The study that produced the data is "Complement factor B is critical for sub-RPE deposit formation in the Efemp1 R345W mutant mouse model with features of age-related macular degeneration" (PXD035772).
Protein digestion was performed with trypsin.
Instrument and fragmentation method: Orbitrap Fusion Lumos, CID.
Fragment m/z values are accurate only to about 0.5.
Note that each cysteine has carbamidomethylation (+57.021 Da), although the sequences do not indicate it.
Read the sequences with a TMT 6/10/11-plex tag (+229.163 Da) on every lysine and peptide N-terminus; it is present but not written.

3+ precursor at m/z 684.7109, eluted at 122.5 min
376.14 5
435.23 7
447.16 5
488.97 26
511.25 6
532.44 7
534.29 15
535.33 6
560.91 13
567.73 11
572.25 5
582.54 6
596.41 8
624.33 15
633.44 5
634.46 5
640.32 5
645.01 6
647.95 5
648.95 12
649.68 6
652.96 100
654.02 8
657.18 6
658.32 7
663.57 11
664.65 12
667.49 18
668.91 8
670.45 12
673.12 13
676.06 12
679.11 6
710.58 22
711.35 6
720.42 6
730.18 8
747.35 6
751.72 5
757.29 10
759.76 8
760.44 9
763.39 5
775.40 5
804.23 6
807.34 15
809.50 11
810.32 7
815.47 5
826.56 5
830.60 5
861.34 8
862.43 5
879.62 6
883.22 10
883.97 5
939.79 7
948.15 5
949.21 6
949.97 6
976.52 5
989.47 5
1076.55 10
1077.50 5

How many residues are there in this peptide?
Its length is 16 residues.

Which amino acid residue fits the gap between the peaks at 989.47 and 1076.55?
The gap comes to 87.08. The residue that fits is serine (S), residue mass 87.03.

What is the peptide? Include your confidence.
1. RFQSVESGANNVVFIR - high, 99%

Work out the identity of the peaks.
{"y3": 435.23, "b6 2+": 488.97, "y4": 534.29, "y4 M+1": 535.33, "b8 2+": 560.91, "b9 2+": 596.41, "y12 2+": 652.96, "b11 2+": 710.58, "y6": 747.35, "b12 2+": 759.76, "b13 2+": 809.50, "y7": 861.34, "y7 M+1": 862.43, "b14 2+": 883.22, "b6": 976.52, "y9": 989.47, "y10": 1076.55, "y10 M+1": 1077.50}

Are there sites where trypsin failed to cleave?
The peptide has 1, after R1.

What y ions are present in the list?
y3, y4, y6, y7, y9, y10 and y12.

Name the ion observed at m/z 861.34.
mz=861.34; ion=y7; description=the last 7 residues (NNVVFIR), charge 1+

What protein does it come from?
THUMP domain-containing protein 1 (Thumpd1, Q99J36), residues 116 to 131.